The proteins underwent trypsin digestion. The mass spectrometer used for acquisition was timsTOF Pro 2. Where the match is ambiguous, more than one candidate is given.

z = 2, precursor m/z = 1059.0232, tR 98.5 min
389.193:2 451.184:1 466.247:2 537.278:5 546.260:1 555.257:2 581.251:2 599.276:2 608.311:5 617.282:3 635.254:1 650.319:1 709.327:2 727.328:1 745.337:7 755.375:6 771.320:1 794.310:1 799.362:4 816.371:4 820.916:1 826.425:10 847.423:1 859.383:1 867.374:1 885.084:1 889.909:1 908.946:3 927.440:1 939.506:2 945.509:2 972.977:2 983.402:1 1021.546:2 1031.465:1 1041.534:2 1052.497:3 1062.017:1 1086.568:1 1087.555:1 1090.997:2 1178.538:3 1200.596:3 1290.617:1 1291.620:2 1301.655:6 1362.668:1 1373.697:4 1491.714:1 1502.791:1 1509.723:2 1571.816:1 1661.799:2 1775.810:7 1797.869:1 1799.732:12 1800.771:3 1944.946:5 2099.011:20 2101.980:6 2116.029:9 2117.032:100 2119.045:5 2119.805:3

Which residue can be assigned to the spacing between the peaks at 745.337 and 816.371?
Gap of 71.034 observed, consistent with residue mass 71.037 for alanine (A).

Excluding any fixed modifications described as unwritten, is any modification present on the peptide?
No modifications to list.

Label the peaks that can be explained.
y3 (466.247); y4 (537.278); y5 (608.311); y6 (755.375); y7 (826.425); y8 (939.506); y9 (1086.568); y10 (1200.596); y11 (1301.655); y14 (1571.816); y17++ (908.946); y18 (1944.946); y18++ (972.977); b6 (546.260); b7 (617.282); b8 (745.337); b9 (816.371); b11 (1031.465); b12 (1178.538); b13 (1291.620); b14 (1362.668); b15 (1509.723); y15-H2O++ (820.916); b7-H2O (599.276); b8-H2O (727.328); b9-NH3 (799.362); b15-H2O (1491.714); p (2117.032)

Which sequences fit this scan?
TAQTGSAQATNFIAFAAQYR
Probability: 99%

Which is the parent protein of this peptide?
Mucin-4 (MUC4, Q99102), residues 4724 to 4743.

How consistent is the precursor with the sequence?
The expected m/z is 1059.0242, making the error -0.9 ppm.